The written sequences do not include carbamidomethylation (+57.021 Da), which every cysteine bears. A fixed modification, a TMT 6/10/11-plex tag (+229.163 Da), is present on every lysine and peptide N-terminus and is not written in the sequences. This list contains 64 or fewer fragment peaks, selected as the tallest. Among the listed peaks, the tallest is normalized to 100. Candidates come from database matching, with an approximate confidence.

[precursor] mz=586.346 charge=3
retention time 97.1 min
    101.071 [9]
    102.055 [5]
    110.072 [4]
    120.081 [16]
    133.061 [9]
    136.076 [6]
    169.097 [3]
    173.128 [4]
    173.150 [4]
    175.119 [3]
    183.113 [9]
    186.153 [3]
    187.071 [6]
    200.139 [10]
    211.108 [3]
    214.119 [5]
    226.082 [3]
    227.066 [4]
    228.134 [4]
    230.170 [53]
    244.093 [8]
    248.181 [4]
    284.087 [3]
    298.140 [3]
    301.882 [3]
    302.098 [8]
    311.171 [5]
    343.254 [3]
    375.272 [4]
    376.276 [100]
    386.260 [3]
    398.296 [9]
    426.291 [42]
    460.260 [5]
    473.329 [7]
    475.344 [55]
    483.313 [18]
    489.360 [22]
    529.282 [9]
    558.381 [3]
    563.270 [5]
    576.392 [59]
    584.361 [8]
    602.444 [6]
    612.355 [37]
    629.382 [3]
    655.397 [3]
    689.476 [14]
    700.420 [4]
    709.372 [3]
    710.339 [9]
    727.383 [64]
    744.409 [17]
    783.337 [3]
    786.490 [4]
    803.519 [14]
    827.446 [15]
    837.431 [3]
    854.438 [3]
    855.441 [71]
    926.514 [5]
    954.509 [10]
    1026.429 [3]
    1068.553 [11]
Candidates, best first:
  PVGEDQVNLTVK | 99%
Formula: C72[13C]8H135N17[15N]2O24 | Theoretical neutral mass: 1756.0136 Da | Species: Mus musculus | Measured neutral mass: 1756.016 Da | Order not shown by the fragments: P1-V2
Fragment assignments:
    101.071 [9] "imm(Q)"
    102.055 [5] "imm(E)"
    110.072 [4] "unknown"
    120.081 [16] "unknown"
    133.061 [9] "unknown"
    136.076 [6] "unknown"
    169.097 [3] "unknown"
    173.128 [4] "unknown"
    173.150 [4] "unknown"
    175.119 [3] "unknown"
    183.113 [9] "unknown"
    186.153 [3] "unknown"
    187.071 [6] "GE internal"
    200.139 [10] "QV-CO internal"
    211.108 [3] "unknown"
    214.119 [5] "VN internal"
    226.082 [3] "unknown"
    227.066 [4] "unknown"
    228.134 [4] "QV internal"
    230.170 [53] "whole tag"
    244.093 [8] "DQ internal"
    248.181 [4] "unknown"
    284.087 [3] "GED-H2O internal"
    298.140 [3] "unknown"
    301.882 [3] "unknown"
    302.098 [8] "GED internal"
    311.171 [5] "unknown"
    343.254 [3] "unknown"
    375.272 [4] "unknown"
    376.276 [100] "y1"
    386.260 [3] "unknown"
    398.296 [9] "a2"
    426.291 [42] "b2"
    460.260 [5] "unknown"
    473.329 [7] "unknown"
    475.344 [55] "y2"
    483.313 [18] "b3"
    489.360 [22] "unknown"
    529.282 [9] "unknown"
    558.381 [3] "y3-H2O"
    563.270 [5] "unknown"
    576.392 [59] "y3"
    584.361 [8] "a4"
    602.444 [6] "unknown"
    612.355 [37] "b4"
    629.382 [3] "unknown"
    655.397 [3] "unknown"
    689.476 [14] "y4"
    700.420 [4] "unknown"
    709.372 [3] "b5-H2O"
    710.339 [9] "unknown"
    727.383 [64] "b5"
    744.409 [17] "unknown"
    783.337 [3] "unknown"
    786.490 [4] "y5-NH3"
    803.519 [14] "y5"
    827.446 [15] "a6"
    837.431 [3] "b6-H2O"
    854.438 [3] "unknown"
    855.441 [71] "b6"
    926.514 [5] "a7"
    954.509 [10] "b7"
    1026.429 [3] "unknown"
    1068.553 [11] "b8"

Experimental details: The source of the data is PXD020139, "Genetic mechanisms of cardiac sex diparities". Sample from Mus musculus. The study examines sex differences in mouse heart proteomes across the genetically diverse Collaborative Cross founder strains, in four core genotypes mice separating hormonal from chromosomal effects, and in embryonic day 9.5 hearts. Adult hearts were quantified with TMT 10-plex sets mixing sexes and strains or genotypes; embryonic hearts were analysed label-free. Digestion protease: trypsin. MS/MS on Q Exactive HF, fragmentation by HCD.